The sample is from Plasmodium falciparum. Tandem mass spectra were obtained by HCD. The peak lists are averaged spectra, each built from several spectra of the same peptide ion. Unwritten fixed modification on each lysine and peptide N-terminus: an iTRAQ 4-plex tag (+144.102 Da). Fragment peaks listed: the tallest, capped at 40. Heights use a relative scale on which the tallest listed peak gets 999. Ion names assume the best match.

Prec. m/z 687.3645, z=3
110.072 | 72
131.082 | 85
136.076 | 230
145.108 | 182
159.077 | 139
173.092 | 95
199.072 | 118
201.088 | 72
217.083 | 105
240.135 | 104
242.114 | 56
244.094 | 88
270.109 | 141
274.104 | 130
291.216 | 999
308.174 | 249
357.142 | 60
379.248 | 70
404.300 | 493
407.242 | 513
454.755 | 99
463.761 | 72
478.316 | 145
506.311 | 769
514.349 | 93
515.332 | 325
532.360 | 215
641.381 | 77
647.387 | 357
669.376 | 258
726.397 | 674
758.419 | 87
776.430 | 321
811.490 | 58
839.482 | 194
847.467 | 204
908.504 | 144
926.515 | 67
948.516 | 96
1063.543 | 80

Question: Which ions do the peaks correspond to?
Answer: 131.082 is internal SA-CO; 136.076 is imm Y; 145.108 is intact tag; 159.077 is internal SA; 173.092 is internal TA; 199.072 is internal DT-H2O; 201.088 is internal AE; 217.083 is internal DT; 244.094 is internal DQ; 274.104 is internal SAD; 291.216 is y1; 308.174 is b1; 379.248 is a2; 404.300 is y2; 407.242 is b2; 478.316 is a3; 506.311 is b3; 514.349 is y3-H2O; 515.332 is y3-NH3; 532.360 is y3; 641.381 is a4; 647.387 is y4; 669.376 is b4; 726.397 is b5; 758.419 is y5-H2O; 776.430 is y5; 811.490 is a6; 839.482 is b6; 847.467 is y6; 908.504 is b7-H2O; 926.515 is b7; 948.516 is y7; 1063.543 is y8

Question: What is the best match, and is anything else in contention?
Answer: YVVYGLSADTAEDQLK, probability 0.99

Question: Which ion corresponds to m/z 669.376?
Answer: m/z 669.376 is b4: the first 4 residues (YVVY), charge 1+.